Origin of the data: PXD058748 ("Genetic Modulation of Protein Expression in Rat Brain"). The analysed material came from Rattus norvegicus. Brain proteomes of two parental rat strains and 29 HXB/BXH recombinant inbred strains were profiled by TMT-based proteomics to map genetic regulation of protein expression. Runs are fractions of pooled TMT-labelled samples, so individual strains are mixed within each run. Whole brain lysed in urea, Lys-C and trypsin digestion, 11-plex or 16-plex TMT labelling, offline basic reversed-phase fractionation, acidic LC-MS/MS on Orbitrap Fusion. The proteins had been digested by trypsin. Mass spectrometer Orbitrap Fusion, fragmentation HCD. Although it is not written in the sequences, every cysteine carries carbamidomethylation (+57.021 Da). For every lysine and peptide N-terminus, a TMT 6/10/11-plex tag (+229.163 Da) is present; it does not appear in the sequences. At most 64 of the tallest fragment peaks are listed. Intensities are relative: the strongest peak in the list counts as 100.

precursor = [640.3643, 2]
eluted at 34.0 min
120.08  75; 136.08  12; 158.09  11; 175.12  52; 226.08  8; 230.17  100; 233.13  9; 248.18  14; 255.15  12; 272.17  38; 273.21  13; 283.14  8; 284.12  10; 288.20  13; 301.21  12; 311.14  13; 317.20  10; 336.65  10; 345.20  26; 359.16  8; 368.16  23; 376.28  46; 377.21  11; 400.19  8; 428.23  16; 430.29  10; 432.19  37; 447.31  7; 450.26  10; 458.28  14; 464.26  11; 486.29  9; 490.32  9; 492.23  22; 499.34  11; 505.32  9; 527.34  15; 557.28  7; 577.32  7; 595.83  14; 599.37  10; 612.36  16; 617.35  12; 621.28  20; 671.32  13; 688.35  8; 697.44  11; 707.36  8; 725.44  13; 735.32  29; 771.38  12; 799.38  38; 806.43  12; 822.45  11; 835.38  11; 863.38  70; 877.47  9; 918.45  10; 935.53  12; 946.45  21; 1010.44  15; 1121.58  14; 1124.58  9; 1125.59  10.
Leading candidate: DLPGLPGEPR
Probability: 0.99
Alternatives: nothing close
Modifications: only the fixed ones
Elemental formula: C54[13C]4H95N14[15N]O17
Monoisotopic mass: 1278.7135 Da
Mass error: +0.4 ppm
Matched intensity: 32%
Backbone bonds with an ion: 6 of 9
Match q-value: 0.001
Protein match: Platelet endothelial aggregation receptor 1 (Pear1, B5DEG9)
Species: Rattus norvegicus
Order taken from the database: P3-G4, P6-E8
Annotation: {"175.12": "y1", "272.17": "y2", "822.45": "y8", "935.53": "y9", "345.20": "b1", "458.28": "b2", "612.36": "b4", "725.44": "b5", "158.09": "y1-NH3", "255.15": "y2-NH3", "317.20": "a1", "430.29": "a2", "527.34": "a3", "697.44": "a5", "284.12": "internal-PGE", "230.17": "intact tag"}